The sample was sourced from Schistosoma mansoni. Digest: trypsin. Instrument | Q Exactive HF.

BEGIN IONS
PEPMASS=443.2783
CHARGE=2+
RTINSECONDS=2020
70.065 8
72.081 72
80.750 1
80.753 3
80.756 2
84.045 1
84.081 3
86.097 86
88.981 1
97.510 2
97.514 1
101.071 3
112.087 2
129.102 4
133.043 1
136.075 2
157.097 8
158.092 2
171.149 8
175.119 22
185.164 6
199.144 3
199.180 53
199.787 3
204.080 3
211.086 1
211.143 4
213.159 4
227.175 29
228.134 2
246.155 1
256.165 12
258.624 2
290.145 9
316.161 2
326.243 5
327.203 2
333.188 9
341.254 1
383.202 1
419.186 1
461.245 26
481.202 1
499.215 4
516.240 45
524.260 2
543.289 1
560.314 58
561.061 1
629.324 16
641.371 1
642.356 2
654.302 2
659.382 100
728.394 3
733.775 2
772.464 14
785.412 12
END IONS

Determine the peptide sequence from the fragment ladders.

A precursor at m/z 443.2783 with charge 2+ means a neutral mass of 884.542 Da.

y series, reading in from the C-terminus, initial value water plus a proton (19.018):
y1 175.119: +156.101 = R
y2 246.155: +71.036 = A
y3 333.188: +87.033 = S
y4 461.245: +128.057 = Q
y5 560.314: +99.069 = V
y6 659.382: +99.068 = V
y7 772.464: +113.082 = L/I
Delta mass, final y ion to intact peptide (MH+): 113.09 = L/I

In the b series, reading runs from the N-terminus and begins at a proton (1.007):
b2 227.175: +226.168 = maybe L/I + L/I
b3 326.243: +99.068 = V

Sequence matched: LLVVQSAR (theoretical mass 884.544 Da). These steps cannot tell L from I.

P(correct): 0.99
Ion assignments: y1 175.119, y2 246.155, y3 333.188, y4 461.245, y5 560.314, y6 659.382, y7 772.464, b2 227.175, b3 326.243, y1-NH3 158.092, y3-NH3 316.161, y5-NH3 543.289, y6-H2O 641.371, y6-NH3 642.356, a2 199.180, int. VV-CO 171.149, int. LV-CO 185.164, int. VV 199.144, int. LV 213.159, int. VQ 228.134, int. VVQ 327.203, immonium V 72.081, immonium Q-NH3 84.045, immonium L/I 86.097, immonium Q 101.071, immonium R-NH3 112.087
Likely interfering peptide: VGVLPEDR (2+, m/z 442.74): b2 157.097, b3 256.165, y2 290.145, y3 419.186, y4 516.240, y5 629.324, y6 728.394, y7 785.412